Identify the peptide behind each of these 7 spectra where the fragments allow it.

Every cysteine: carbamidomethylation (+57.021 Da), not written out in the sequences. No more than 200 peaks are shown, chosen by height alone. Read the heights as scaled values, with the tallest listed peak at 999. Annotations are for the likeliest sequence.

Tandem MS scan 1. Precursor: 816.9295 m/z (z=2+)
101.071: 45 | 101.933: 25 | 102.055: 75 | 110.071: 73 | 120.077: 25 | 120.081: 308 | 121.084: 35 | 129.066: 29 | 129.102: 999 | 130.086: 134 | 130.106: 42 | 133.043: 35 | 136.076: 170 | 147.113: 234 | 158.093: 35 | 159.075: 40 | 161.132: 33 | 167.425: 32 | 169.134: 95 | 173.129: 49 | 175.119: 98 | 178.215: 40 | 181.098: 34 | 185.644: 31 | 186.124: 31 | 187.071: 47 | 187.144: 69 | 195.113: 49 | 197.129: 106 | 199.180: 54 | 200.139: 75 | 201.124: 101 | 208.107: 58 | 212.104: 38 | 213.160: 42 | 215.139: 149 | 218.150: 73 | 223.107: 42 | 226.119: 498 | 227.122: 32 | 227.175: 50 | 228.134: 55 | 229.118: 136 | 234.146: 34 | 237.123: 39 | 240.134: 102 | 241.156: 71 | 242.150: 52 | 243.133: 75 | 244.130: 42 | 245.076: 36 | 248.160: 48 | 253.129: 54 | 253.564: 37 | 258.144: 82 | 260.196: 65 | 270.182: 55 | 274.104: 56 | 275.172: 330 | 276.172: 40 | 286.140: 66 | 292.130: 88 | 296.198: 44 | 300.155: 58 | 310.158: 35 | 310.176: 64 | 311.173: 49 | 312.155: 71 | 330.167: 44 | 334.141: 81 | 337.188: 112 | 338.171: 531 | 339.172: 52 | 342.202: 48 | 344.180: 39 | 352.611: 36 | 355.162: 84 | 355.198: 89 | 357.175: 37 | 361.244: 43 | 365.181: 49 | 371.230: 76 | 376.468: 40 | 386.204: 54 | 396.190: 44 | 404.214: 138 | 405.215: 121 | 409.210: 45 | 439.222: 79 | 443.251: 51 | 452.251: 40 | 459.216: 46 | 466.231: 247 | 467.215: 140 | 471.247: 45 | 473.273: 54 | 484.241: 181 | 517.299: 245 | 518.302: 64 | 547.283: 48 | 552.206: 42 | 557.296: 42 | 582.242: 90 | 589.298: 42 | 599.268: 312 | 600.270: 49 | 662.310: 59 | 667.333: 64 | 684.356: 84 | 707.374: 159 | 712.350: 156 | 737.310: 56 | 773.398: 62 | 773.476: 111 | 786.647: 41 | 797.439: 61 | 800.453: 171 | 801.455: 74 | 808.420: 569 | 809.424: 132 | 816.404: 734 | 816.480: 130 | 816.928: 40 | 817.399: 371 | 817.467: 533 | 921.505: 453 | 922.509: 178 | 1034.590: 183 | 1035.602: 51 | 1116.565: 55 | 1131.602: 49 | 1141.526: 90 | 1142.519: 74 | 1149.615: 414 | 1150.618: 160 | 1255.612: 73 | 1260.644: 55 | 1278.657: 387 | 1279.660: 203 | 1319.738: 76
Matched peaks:
  147.113 y1
  275.172 y2
  404.214 y3
  517.299 y4
  344.180 b3
  129.102 y1-18
  130.086 y1-17
  258.144 y2-17
  386.204 y3-18
  101.071 immonium Q
  102.055 immonium E
  110.071 immonium H
  130.106 y1-18 isotope
  276.172 y2 isotope
  518.302 y4 isotope
Proposed sequence: KSQHNLT[+79.9663]LILEQK isolated at M+1
Estimated confidence: 0.85
Also possible: none in contention
Explained intensity: 16%

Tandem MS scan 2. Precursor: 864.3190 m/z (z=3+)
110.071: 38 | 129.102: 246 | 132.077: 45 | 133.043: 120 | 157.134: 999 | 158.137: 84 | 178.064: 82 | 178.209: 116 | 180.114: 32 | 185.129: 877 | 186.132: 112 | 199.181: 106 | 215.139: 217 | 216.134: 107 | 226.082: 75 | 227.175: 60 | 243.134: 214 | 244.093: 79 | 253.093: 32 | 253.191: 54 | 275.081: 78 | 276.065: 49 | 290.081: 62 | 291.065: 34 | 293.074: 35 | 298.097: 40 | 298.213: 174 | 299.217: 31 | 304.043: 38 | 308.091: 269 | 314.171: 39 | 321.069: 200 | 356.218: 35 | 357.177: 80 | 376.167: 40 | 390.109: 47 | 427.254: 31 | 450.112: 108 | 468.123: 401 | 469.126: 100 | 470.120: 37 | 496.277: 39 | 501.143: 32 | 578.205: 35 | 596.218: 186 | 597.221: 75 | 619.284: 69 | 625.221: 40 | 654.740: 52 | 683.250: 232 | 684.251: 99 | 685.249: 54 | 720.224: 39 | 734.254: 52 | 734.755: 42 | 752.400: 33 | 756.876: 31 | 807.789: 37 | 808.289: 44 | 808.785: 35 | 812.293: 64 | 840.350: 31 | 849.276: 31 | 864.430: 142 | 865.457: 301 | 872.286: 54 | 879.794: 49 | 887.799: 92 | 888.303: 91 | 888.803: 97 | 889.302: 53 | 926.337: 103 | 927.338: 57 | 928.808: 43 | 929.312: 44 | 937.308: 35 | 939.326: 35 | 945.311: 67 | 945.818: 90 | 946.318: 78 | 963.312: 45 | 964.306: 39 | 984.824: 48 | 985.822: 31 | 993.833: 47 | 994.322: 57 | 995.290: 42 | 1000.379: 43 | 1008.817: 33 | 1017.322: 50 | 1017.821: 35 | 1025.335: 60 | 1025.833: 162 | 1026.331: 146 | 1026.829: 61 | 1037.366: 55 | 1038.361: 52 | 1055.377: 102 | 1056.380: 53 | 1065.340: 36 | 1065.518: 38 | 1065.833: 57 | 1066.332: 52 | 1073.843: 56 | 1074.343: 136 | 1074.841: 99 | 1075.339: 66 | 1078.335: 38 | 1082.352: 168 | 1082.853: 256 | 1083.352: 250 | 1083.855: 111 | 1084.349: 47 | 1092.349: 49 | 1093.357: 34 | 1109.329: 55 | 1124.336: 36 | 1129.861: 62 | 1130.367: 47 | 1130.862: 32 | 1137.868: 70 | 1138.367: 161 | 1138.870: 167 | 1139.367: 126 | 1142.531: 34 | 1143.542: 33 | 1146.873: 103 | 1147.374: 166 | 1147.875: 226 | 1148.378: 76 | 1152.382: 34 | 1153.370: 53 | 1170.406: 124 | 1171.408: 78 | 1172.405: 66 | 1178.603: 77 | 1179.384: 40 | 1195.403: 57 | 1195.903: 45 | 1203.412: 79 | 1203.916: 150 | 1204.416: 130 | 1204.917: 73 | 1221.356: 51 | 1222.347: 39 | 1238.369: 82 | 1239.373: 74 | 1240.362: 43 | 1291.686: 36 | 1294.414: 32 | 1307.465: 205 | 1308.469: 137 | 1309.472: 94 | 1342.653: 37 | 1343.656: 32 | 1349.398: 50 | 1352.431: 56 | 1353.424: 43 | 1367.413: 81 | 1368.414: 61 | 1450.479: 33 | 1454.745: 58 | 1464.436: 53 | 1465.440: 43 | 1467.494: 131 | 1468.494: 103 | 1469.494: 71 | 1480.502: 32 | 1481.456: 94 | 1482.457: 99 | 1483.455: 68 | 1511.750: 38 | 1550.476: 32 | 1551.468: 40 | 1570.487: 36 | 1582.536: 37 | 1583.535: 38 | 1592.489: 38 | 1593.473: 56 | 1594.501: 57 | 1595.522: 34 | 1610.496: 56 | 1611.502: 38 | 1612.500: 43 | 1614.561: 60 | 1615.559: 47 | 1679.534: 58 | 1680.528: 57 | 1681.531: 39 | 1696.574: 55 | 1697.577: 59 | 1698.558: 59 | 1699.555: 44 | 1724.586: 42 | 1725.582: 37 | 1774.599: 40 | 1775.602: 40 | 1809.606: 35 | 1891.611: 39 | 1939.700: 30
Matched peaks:
  308.091 y2
  468.123 y3
  596.218 y4
  683.250 y5
  812.293 y6
  926.337 y7
  1055.377 y8
  1170.406 y9
  1307.465 y10
  1467.494 y11
  734.254 y11^2+
  1614.561 y12
  807.789 y12^2+
  1774.599 y13
  887.799 y13^2+
  945.311 y14^2+
  1025.335 y15^2+
  1082.352 y16^2+
  1146.873 y17^2+
  1203.412 y18^2+
  185.129 b2
  298.213 b3
  427.254 b4
  290.081 y2-18
  450.112 y3-18
  578.205 y4-18
  1037.366 y8-18
  1153.370 y9-17
  1450.479 y11-17
  1073.843 y16-17^2+
  1137.868 y17-18^2+
  1138.367 y17-17^2+
  157.134 a2
  199.181 internal LL-28
  215.139 internal LE-28
  216.134 internal SK
  226.082 internal EN-18
  227.175 internal LL
  243.134 internal LE
  244.093 internal EN
  253.093 internal HD
  275.081 internal NC
  276.065 internal CD
  293.074 internal CC-28
  298.097 internal CH
  321.069 internal CC
  356.218 internal LLE
  357.177 internal LEN
  376.167 internal SKC
  390.109 internal NCD
  110.071 immonium H
  133.043 immonium C(cam)
  158.137 a2 isotope
  186.132 b2 isotope
  299.217 b3 isotope
  469.126 y3 isotope
  597.221 y4 isotope
  684.251 y5 isotope
  685.249 y5 2nd isotope
  734.755 y11^2+ isotope
  808.289 y12^2+ isotope
  808.785 y12^2+ 2nd isotope
  888.303 y13^2+ isotope
  888.803 y13^2+ 2nd isotope
  889.302 y13^2+ 3rd isotope
  927.338 y7 isotope
  945.818 y14^2+ isotope
  946.318 y14^2+ 2nd isotope
  1025.833 y15^2+ isotope
  1026.331 y15^2+ 2nd isotope
  1026.829 y15^2+ 3rd isotope
  1038.361 y8-18 isotope
  1056.380 y8 isotope
  1074.343 y16-17^2+ isotope
  1074.841 y16-17^2+ 2nd isotope
  1075.339 y16-17^2+ 3rd isotope
  1082.853 y16^2+ isotope
  1083.352 y16^2+ 2nd isotope
  1083.855 y16^2+ 3rd isotope
  1138.870 y17-17^2+ isotope
  1139.367 y17-17^2+ 2nd isotope
  1147.374 y17^2+ isotope
  1147.875 y17^2+ 2nd isotope
  1148.378 y17^2+ 3rd isotope
  1171.408 y9 isotope
  1172.405 y9 2nd isotope
  1203.916 y18^2+ isotope
  1204.416 y18^2+ 2nd isotope
  1204.917 y18^2+ 3rd isotope
  1308.469 y10 isotope
  1309.472 y10 2nd isotope
  1468.494 y11 isotope
  1469.494 y11 2nd isotope
  1615.559 y12 isotope
  1775.602 y13 isotope
Proposed sequence: ALLENCDCFCHDENESKCCE isolated at M+1
Estimated confidence: 0.90
Also possible: none in contention
Explained intensity: 67%

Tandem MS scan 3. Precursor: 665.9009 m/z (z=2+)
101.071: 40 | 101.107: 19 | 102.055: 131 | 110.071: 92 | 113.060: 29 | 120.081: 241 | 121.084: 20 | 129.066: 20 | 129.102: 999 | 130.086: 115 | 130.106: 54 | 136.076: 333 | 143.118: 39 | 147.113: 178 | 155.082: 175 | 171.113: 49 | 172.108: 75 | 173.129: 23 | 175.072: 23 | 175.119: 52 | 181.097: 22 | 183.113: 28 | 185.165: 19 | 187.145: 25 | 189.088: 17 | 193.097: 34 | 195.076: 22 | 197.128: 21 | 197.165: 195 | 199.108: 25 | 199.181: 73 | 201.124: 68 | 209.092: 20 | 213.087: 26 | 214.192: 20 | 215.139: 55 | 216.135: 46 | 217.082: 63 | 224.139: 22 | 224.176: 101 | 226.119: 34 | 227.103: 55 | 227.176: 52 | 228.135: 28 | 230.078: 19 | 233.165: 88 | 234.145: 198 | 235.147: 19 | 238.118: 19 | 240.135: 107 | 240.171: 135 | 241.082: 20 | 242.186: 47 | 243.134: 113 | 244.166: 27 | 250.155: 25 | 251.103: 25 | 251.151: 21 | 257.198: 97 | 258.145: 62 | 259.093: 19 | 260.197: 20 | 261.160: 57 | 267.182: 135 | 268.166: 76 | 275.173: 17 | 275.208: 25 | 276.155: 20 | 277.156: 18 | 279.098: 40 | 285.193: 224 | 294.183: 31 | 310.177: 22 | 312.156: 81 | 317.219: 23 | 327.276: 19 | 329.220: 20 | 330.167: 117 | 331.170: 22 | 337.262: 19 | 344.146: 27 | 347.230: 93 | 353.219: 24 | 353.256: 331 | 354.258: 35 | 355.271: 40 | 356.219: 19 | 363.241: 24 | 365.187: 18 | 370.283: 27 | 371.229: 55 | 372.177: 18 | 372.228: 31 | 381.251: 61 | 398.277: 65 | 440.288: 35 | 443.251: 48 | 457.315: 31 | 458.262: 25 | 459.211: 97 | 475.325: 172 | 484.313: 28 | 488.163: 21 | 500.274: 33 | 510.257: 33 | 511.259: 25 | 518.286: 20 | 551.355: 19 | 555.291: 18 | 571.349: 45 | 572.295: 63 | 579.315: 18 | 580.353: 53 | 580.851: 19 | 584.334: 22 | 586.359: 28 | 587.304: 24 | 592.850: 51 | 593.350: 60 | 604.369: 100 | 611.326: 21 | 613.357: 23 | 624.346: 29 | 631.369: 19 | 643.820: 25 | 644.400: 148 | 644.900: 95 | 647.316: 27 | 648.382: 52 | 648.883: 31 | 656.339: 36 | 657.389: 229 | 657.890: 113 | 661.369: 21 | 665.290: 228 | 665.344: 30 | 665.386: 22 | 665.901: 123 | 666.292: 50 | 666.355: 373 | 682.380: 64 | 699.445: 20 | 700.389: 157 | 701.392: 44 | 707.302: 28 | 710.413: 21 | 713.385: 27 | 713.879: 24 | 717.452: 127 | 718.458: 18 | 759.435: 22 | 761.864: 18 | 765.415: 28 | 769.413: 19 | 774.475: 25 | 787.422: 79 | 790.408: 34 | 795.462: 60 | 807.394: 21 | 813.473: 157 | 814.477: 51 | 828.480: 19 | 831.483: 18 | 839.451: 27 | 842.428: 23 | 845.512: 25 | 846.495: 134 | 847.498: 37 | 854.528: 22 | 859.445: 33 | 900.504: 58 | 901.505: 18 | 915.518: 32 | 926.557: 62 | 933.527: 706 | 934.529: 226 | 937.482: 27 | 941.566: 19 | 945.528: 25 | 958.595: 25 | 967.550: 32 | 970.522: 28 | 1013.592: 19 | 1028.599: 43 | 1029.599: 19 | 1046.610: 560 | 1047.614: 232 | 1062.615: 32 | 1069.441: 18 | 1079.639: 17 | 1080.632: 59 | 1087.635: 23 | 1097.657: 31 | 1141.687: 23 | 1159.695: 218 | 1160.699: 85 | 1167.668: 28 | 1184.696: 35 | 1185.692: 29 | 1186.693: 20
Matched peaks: none made
Proposed sequence: unknown

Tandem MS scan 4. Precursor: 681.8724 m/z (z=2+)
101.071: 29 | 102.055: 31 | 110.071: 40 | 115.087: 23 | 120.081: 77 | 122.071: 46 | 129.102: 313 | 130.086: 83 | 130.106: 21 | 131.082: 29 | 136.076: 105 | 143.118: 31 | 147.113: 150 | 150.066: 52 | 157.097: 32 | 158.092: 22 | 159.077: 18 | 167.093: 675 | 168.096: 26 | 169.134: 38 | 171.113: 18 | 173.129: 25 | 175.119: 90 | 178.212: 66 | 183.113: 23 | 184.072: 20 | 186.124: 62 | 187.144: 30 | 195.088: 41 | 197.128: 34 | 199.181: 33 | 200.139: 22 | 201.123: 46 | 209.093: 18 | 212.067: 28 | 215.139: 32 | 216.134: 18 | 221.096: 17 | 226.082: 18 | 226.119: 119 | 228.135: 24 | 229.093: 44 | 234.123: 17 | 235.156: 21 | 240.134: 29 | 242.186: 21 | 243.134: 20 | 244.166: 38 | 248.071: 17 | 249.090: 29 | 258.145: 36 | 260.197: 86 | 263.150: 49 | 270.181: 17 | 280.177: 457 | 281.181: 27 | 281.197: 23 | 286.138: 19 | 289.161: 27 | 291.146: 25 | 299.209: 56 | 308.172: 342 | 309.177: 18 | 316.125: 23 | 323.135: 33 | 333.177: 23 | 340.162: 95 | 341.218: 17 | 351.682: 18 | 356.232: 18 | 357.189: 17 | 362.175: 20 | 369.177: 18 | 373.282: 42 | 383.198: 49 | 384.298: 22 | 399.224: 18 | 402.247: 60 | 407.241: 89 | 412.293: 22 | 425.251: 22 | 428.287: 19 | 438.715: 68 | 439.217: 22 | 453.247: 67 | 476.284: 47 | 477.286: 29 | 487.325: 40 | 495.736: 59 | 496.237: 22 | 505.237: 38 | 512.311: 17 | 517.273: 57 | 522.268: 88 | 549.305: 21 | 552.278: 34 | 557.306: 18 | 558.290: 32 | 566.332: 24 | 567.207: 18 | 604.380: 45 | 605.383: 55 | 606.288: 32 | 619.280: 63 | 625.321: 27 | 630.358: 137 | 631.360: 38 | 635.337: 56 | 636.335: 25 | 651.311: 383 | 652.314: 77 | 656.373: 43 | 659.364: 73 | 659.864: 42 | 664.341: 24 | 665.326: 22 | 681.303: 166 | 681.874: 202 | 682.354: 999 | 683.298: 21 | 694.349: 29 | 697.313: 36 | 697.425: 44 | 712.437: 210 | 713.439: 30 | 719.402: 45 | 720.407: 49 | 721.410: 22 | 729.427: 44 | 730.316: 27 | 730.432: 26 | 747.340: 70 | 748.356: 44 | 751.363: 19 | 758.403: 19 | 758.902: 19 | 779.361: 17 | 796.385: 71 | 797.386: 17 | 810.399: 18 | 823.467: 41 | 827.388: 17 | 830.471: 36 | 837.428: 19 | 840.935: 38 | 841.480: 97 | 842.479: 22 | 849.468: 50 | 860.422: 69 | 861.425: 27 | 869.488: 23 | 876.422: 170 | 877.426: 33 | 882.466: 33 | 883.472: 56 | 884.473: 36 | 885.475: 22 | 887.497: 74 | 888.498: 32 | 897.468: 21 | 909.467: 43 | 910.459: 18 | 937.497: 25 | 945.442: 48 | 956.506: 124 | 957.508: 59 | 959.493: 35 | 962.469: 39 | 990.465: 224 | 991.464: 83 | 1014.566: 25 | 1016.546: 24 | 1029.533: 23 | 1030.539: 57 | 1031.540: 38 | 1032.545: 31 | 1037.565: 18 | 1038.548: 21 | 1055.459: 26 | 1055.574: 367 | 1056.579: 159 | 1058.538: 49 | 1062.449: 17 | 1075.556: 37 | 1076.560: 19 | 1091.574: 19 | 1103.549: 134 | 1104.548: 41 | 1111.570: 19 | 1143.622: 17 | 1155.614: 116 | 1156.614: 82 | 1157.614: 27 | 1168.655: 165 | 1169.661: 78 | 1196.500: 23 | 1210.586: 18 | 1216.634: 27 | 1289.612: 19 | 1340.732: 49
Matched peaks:
  147.113 y1
  260.197 y2
  373.282 y3
  487.325 y4
  876.422 b7
  438.715 b7^2+
  990.465 b8
  495.736 b8^2+
  1103.549 b9
  552.278 b9^2+
  1216.634 b10
  129.102 y1-18
  130.086 y1-17
  242.186 y2-18
  226.119 b2-18
  216.134 a2
  962.469 a8
  1075.556 a9
  681.874 precursor^2+
  341.218 internal NLL
  505.237 internal N[+0.9840]KNF
  101.071 immonium Q
  120.081 immonium F
  130.106 y1-18 isotope
  439.217 b7^2+ isotope
  496.237 b8^2+ isotope
  877.426 b7 isotope
  991.464 b8 isotope
  1076.560 a9 isotope
  1104.548 b9 isotope
Proposed sequence: KN[+0.9840]KNFDQNLLK
Estimated confidence: 0.55
Also possible: KNKN[+0.9840]FDQNLLK (confidence 0.40)

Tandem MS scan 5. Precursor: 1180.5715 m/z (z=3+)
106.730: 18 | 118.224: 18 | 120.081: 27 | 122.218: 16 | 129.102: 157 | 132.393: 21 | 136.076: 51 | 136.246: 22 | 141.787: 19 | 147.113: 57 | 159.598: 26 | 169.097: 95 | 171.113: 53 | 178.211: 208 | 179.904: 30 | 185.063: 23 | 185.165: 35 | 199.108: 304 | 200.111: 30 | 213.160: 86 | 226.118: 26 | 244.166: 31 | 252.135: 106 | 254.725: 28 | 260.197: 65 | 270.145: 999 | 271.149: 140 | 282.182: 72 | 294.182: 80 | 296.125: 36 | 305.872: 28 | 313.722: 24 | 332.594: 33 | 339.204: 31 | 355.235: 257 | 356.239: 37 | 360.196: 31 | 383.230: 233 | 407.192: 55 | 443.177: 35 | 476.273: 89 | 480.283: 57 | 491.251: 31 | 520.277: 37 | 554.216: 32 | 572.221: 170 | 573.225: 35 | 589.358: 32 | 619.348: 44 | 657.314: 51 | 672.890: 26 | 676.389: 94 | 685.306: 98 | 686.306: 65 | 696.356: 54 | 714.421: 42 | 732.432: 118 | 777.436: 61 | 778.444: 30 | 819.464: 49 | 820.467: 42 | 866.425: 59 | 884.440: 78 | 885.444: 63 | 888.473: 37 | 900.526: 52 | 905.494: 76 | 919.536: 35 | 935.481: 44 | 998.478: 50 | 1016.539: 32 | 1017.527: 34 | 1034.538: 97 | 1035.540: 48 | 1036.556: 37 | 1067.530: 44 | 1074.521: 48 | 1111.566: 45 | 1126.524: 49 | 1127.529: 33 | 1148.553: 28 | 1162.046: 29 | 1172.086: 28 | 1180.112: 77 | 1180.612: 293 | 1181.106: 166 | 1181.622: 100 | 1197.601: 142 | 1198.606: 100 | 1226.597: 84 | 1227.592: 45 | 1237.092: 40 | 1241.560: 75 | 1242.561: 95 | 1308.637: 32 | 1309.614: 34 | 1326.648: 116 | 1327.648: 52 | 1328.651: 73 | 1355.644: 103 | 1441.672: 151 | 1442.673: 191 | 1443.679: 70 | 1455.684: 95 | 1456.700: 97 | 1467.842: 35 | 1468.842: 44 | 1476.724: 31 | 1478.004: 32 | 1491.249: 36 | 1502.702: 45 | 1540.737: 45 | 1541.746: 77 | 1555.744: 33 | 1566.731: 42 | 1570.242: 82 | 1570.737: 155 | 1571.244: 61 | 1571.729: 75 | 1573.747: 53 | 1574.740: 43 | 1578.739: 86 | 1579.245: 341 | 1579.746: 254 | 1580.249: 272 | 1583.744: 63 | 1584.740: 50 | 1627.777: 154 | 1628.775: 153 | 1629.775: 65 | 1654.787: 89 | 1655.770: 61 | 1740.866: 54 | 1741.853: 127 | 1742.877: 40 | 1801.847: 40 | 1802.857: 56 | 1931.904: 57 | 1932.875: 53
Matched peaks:
  147.113 y1
  260.197 y2
  476.273 y4
  589.358 y5
  676.389 y6
  777.436 y7
  905.494 y8
  1034.538 y9
  1197.601 y10
  1326.648 y11
  1455.684 y12
  1583.744 y13
  1654.787 y14
  1801.847 y15
  1578.739 y27^2+
  199.108 b2
  270.145 b3
  383.230 b4
  480.283 b5
  696.356 b7
  1067.530 b10
  129.102 y1-18
  888.473 y8-17
  1308.637 y11-18
  1309.614 y11-17
  1566.731 y13-17
  1570.242 y27-17^2+
  252.135 b3-18
  171.113 a2
  355.235 a4
  169.097 internal PA
  282.182 internal PAI
  443.177 internal PSEE
  572.221 internal PSEEE
  685.306 internal PSEEEI
  120.081 immonium F
  136.076 immonium Y
  200.111 b2 isotope
  271.149 b3 isotope
  356.239 a4 isotope
  573.225 internal PSEEE isotope
  686.306 internal PSEEEI isotope
  778.444 y7 isotope
  1035.540 y9 isotope
  1036.556 y9 2nd isotope
  1198.606 y10 isotope
  1327.648 y11 isotope
  1328.651 y11 2nd isotope
  1456.700 y12 isotope
  1570.737 y27-17^2+ isotope
  1571.244 y27-17^2+ 2nd isotope
  1571.729 y27-17^2+ 3rd isotope
  1579.245 y27^2+ isotope
  1579.746 y27^2+ 2nd isotope
  1580.249 y27^2+ 3rd isotope
  1584.740 y13 isotope
  1655.770 y14 isotope
  1802.857 y15 isotope
Proposed sequence: TPAIPSEEEIKANLDEFAQEEYEQTSLSEIK isolated at M+1
Estimated confidence: 0.65
Also possible: TPAIPSEEEIKAN[+0.9840]LDEFAQEEYEQTSLSEIK (confidence 0.25)

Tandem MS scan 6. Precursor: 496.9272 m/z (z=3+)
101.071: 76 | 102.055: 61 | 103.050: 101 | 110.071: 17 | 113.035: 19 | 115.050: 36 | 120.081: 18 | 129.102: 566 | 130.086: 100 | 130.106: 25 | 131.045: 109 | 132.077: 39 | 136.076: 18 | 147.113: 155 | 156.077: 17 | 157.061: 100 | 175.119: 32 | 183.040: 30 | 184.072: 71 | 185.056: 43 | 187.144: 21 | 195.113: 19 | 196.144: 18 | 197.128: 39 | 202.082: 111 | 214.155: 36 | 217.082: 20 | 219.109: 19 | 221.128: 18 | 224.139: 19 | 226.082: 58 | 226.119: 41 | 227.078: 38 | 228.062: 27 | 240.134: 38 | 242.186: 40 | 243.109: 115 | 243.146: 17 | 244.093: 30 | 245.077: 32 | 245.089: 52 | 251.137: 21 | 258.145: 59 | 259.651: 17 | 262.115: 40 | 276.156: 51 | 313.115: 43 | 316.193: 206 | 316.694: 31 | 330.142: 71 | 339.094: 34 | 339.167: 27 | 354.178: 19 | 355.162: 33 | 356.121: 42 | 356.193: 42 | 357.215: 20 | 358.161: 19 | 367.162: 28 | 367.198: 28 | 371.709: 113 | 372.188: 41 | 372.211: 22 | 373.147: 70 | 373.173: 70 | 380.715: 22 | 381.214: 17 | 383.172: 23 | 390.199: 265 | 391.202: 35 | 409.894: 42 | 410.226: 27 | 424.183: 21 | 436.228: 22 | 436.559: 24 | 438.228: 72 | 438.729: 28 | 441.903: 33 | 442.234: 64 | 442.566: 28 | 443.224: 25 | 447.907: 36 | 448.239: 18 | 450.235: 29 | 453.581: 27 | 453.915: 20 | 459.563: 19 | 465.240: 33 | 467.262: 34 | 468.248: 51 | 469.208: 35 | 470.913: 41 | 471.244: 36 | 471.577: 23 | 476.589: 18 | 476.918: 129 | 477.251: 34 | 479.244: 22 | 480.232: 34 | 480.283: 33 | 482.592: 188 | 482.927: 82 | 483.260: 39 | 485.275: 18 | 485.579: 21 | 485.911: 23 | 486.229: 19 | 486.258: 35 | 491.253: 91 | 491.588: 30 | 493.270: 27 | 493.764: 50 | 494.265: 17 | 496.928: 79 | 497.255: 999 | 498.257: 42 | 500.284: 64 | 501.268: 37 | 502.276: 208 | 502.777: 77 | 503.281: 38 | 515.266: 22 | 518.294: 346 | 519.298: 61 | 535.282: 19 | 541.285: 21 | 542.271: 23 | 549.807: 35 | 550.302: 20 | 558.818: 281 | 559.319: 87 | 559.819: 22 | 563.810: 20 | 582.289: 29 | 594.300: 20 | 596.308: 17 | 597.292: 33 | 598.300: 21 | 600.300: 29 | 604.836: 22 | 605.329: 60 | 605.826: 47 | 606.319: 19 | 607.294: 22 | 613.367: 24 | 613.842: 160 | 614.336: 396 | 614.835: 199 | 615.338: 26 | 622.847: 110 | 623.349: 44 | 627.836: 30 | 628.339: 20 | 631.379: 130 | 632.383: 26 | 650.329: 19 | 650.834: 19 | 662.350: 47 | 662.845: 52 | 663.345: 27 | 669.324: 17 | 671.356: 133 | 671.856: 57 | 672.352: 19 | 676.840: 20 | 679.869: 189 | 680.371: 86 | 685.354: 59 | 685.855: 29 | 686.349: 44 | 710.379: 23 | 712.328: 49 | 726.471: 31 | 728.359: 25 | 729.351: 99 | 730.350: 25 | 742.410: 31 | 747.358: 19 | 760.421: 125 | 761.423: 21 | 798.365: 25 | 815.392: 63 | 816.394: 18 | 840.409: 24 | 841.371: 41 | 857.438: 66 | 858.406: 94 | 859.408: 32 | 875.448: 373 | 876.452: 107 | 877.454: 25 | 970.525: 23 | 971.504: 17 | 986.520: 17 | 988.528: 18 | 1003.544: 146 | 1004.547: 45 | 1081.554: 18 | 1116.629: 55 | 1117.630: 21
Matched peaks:
  147.113 y1
  276.156 y2
  390.199 y3
  518.294 y4
  259.651 y4^2+
  631.379 y5
  316.193 y5^2+
  760.421 y6
  380.715 y6^2+
  875.448 y7
  438.228 y7^2+
  1003.544 y8
  502.276 y8^2+
  1116.629 y9
  558.818 y9^2+
  622.847 y10^2+
  453.915 y11^3+
  245.077 b2
  129.102 y1-18
  130.086 y1-17
  258.145 y2-18
  372.188 y3-18
  373.173 y3-17
  500.284 y4-18
  501.268 y4-17
  251.137 y4-17^2+
  613.367 y5-18
  742.410 y6-18
  371.709 y6-18^2+
  857.438 y7-18
  986.520 y8-17
  493.270 y8-18^2+
  493.764 y8-17^2+
  549.807 y9-18^2+
  613.842 y10-18^2+
  671.356 y11-18^2+
  596.308 b5-18
  597.292 b5-17
  1081.554 b9-18
  541.285 b9-18^2+
  102.055 a1
  217.082 a2
  491.253 precursor-17^3+
  496.928 precursor^3+
  242.186 internal LK
  243.146 internal KN
  244.093 internal N[+0.9840]Q
  357.215 internal LKD
  358.161 internal DEI
  485.275 internal N[+0.9840]QLK
  486.258 internal LKDE
  101.071 immonium Q
  130.106 y1-18 isotope
  316.694 y5^2+ isotope
  372.211 y6-18^2+ isotope
  381.214 y6^2+ isotope
  391.202 y3 isotope
  438.729 y7^2+ isotope
  491.588 precursor-17^3+ isotope
  494.265 y8-17^2+ isotope
  502.777 y8^2+ isotope
  503.281 y8^2+ 2nd isotope
  519.298 y4 isotope
  550.302 y9-18^2+ isotope
  559.319 y9^2+ isotope
  559.819 y9^2+ 2nd isotope
  598.300 b5-17 isotope
  623.349 y10^2+ isotope
  632.383 y5 isotope
  671.856 y11-18^2+ isotope
  672.352 y11-18^2+ 2nd isotope
  761.423 y6 isotope
  876.452 y7 isotope
  877.454 y7 2nd isotope
  1004.547 y8 isotope
  1117.630 y9 isotope
Proposed sequence: [+42.0106]-SN[+0.9840]QLKDEIKNEK
Estimated confidence: 0.50
Also possible: [+42.0106]-SNQLKDEIKNEK isolated at M+1 (confidence 0.35)

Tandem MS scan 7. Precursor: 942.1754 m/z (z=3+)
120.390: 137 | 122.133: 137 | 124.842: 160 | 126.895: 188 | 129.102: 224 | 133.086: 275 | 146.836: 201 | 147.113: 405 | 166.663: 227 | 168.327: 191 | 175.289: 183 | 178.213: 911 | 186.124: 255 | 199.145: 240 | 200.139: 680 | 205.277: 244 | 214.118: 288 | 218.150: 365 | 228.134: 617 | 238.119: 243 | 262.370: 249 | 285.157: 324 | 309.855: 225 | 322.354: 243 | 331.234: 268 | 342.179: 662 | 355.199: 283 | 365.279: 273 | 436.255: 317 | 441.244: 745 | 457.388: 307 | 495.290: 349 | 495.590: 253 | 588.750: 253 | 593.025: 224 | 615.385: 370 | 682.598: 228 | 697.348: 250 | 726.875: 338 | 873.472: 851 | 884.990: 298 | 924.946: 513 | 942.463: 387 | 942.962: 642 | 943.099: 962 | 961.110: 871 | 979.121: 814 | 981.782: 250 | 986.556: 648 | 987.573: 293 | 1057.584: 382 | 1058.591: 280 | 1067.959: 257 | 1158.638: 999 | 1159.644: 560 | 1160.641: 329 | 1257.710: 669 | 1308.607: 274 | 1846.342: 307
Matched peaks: none made
Proposed sequence: not identified

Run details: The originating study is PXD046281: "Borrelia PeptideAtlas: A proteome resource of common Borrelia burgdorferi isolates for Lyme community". Organism of origin: Borreliella burgdorferi. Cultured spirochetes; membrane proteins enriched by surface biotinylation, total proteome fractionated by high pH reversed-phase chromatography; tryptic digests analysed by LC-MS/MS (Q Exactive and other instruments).